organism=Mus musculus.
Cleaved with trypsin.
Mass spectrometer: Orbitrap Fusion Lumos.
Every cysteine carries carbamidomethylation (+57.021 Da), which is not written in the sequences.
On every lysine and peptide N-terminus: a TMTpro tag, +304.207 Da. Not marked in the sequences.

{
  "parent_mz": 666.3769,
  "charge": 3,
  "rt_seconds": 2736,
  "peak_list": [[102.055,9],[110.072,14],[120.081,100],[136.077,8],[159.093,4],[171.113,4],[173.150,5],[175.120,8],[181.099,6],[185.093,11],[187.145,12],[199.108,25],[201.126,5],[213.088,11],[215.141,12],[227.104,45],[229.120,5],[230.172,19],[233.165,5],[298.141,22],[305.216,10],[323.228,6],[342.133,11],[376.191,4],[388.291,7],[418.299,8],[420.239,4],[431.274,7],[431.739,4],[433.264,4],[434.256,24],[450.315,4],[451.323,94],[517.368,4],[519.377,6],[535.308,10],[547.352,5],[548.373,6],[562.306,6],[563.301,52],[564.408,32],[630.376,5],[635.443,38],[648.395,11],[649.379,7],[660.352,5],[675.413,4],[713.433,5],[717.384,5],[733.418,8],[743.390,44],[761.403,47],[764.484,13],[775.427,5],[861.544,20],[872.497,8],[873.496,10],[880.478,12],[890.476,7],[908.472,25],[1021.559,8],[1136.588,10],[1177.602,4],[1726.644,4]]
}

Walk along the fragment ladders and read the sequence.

The precursor is at m/z 666.3769, its charge is 3+, and its neutral mass is 1996.109 Da.

y-ion ladder, read starting at the C-terminus, from H2O plus a proton (19.018):
y1 451.323: +432.305 = K(+304.21)
y2 564.408: +113.085 = L/I
y3 635.443: +71.035 = A
y4 764.484: +129.041 = E
y5 861.544: +97.060 = P
From the final y ion to the full peptide (MH+): 1135.57 = residues left unassigned

b series, read from the N-terminus, starting from a proton (1.007):
b1 434.256: +433.249 = E with the terminal +304.21
b2 563.301: +129.045 = E
b3 660.352: +97.051 = P
b4 761.403: +101.051 = T
b5 908.472: +147.069 = F
b6 1021.559: +113.087 = L/I
b7 1136.588: +115.029 = D

The peptide comes out as EEPTFIDPEAIK, calculated mass 1996.101 Da. The masses do not tell L from I, so that choice is not read from the ladders.

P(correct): 0.99
Labelled peaks: 120.081 F immonium; 451.323 y1; 563.301 b2; 761.403 b4; 227.104 int(EP); 743.390 b4-H2O; 635.443 y3; 564.408 y2; 199.108 int(PT); 908.472 b5; 434.256 b1; 298.141 int(PEA); 861.544 y5; 764.484 y4; 880.478 a5; 342.133 int(DPE); 213.088 int(DP); 185.093 int(DP-CO); 1136.588 b7; 535.308 a2; 305.216 cleaved tag; 102.055 E immonium; 1021.559 b6; 431.274 y5(2+); 181.099 int(PT-H2O); 229.120 int(ID); 201.126 int(ID-CO); 660.352 b3; 376.191 int(FID); 171.113 int(PT-CO)